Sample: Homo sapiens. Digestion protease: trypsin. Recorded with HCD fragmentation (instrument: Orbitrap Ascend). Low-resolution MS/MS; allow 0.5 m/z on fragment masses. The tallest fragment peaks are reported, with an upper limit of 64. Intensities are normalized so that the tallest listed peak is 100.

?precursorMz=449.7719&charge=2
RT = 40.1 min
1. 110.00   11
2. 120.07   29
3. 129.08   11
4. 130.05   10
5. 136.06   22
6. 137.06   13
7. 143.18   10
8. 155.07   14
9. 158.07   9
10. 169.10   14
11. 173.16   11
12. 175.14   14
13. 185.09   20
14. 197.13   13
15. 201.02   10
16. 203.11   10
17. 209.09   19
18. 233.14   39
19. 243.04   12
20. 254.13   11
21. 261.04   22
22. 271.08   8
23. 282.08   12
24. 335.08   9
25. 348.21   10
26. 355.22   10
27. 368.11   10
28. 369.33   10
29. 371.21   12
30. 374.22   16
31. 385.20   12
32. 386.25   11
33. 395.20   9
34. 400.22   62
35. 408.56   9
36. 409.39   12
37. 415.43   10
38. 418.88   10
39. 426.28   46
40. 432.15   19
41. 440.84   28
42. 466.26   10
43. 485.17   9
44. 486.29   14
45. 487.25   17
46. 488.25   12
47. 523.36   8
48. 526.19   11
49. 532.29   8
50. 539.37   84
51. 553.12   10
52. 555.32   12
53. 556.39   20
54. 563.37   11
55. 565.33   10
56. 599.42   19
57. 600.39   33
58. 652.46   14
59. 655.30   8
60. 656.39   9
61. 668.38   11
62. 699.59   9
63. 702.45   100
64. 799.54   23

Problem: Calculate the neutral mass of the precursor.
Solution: Take the m/z, subtract 1.00728, multiply what remains by 2, and you get 897.529 Da.

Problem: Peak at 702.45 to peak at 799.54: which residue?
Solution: The residue matching the gap of 97.09 is proline (P), residue mass 97.05.

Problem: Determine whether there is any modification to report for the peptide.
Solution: Yep: a heavy SILAC label on R8.

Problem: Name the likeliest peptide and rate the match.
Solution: VPYLAVAR(+10.01) (almost certain, 99%)

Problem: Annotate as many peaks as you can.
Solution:
185.09 y1
355.22 y3
426.28 y4
539.37 y5
702.45 y6
799.54 y7
400.22 y7(2+)
197.13 b2
169.10 a2
440.84 p-H2O(2+)
136.06 immonium Y